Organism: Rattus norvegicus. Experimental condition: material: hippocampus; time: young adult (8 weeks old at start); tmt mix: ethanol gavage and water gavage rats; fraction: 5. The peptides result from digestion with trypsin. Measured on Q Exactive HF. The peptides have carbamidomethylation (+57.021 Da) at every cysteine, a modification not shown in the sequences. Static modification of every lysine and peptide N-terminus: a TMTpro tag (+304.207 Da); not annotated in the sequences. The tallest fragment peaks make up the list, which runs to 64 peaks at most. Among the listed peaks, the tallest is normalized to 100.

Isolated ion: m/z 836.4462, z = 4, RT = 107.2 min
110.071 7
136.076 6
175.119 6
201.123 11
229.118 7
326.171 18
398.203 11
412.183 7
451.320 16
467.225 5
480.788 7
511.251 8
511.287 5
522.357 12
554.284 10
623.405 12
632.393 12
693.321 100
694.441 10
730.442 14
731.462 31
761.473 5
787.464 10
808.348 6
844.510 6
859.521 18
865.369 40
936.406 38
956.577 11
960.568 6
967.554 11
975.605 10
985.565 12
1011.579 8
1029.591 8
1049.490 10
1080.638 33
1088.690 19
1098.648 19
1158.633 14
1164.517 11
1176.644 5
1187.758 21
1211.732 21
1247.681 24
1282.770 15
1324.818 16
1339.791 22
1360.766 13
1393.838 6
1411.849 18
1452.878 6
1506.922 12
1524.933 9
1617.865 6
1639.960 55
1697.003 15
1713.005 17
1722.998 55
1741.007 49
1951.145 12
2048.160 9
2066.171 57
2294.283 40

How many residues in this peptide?
It contains 27 residues.

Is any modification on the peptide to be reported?
None to report.

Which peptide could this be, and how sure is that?
TLLETLLVHSLDTPLDIDIAGDPEYER, probability 99%

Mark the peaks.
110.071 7 immonium H
136.076 6 immonium Y
175.119 6 y1
201.123 11 int(SL)
229.118 7 int(LD)
326.171 18 int(PLD)
398.203 11 ?
412.183 7 ?
451.320 16 ?
467.225 5 y3
480.788 7 ?
511.251 8 ?
511.287 5 ?
522.357 12 ?
554.284 10 int(PLDID)
623.405 12 ?
632.393 12 ?
693.321 100 y5
694.441 10 ?
730.442 14 ?
731.462 31 ?
761.473 5 b4
787.464 10 ?
808.348 6 y6
844.510 6 b5-H2O
859.521 18 ?
865.369 40 y7
936.406 38 y8
956.577 11 ?
960.568 6 ?
967.554 11 ?
975.605 10 b6
985.565 12 ?
1011.579 8 ?
1029.591 8 ?
1049.490 10 y9
1080.638 33 ?
1088.690 19 b7
1098.648 19 ?
1158.633 14 ?
1164.517 11 y10
1176.644 5 ?
1187.758 21 b8
1211.732 21 ?
1247.681 24 ?
1282.770 15 ?
1324.818 16 b9
1339.791 22 ?
1360.766 13 ?
1393.838 6 b10-H2O
1411.849 18 b10
1452.878 6 ?
1506.922 12 b11-H2O
1524.933 9 b11
1617.865 6 ?
1639.960 55 b12
1697.003 15 ?
1713.005 17 a13
1722.998 55 b13-H2O
1741.007 49 b13
1951.145 12 b15
2048.160 9 b16-H2O
2066.171 57 b16
2294.283 40 b18

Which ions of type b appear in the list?
b4, b6, b7, b8, b9, b10, b11, b12, b13, b15, b16 and b18.

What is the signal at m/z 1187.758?
For m/z 1187.758, the assignment is b8: the first 8 residues (TLLETLLV), charge 1+.

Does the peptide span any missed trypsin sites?
It has none.

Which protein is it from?
Protocadherin 1 (Pcdh1, A0A8I5XVV3), residues 813 to 839.